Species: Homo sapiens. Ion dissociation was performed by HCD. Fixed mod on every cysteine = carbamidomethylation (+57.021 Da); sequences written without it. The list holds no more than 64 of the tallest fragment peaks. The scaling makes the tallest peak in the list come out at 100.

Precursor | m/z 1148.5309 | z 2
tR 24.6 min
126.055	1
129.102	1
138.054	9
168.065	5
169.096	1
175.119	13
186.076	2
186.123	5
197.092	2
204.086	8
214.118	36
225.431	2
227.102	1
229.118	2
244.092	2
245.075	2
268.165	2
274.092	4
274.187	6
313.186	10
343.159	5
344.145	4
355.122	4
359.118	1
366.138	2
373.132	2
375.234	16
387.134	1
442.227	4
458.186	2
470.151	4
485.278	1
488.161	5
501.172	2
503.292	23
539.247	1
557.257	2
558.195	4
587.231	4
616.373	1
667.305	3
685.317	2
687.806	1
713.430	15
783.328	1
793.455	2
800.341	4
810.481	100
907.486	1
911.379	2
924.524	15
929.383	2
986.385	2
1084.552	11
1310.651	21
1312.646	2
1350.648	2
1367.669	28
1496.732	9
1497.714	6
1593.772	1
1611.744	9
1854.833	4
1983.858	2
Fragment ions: 175.119 = y(1); 274.187 = y(2); 375.234 = y(3); 503.292 = y(4); 616.373 = y(5); 713.430 = y(6); 810.481 = y(7); 924.524 = y(8); 1084.552 = y(9); 1310.651 = y(11); 1367.669 = y(12); 1611.744 = y(14); 1854.833 = y(16); 1983.858 = y(17); 214.118 = b(2); 313.186 = b(3); 442.227 = b(4); 557.257 = b(5); 685.317 = b(6); 800.341 = b(7); 929.383 = b(8); 485.278 = y(4)-H2O; 793.455 = y(7)-NH3; 1350.648 = y(12)-NH3; 197.092 = b(2)-NH3; 539.247 = b(5)-H2O; 667.305 = b(6)-H2O; 911.379 = b(8)-H2O; 186.123 = a(2); 227.102 = internal-PE; 229.118 = internal-VE; 244.092 = internal-DQ; 245.075 = internal-ED; 343.159 = internal-NVE; 344.145 = internal-VED; 355.122 = internal-EDQ-H2O; 359.118 = internal-DQD; 373.132 = internal-EDQ; 387.134 = internal-PEC; 458.186 = internal-NVED; 488.161 = internal-EDQD; 501.172 = internal-PECN
Peptide matches:
- VNVEDQDEGPECNPPIQTVR (confident)
PTMs: only the fixed ones
Explained intensity: 84%
Bond coverage: 17 of 19
From protein: Desmocollin-2 (DSC2, Q02487)